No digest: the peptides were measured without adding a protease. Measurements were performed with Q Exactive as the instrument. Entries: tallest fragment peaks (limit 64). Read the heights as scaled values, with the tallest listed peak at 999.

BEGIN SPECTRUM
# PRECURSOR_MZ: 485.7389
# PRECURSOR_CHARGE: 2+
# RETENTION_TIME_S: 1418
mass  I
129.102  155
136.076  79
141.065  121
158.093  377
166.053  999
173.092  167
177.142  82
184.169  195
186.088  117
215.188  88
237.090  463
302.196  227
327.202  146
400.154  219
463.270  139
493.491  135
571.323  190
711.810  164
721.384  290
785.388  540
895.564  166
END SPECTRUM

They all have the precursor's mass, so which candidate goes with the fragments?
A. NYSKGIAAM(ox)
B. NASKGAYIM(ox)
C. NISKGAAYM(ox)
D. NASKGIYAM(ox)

Answer: D

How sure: high
What each peak is: 136.076 (imm(Y)) | 158.093 (a2) | 166.053 (y1) | 173.092 (y2-CH4SO) | 186.088 (b2) | 237.090 (y2) | 400.154 (y3) | 571.323 (b6) | 721.384 (y7-CH4SO) | 785.388 (y7)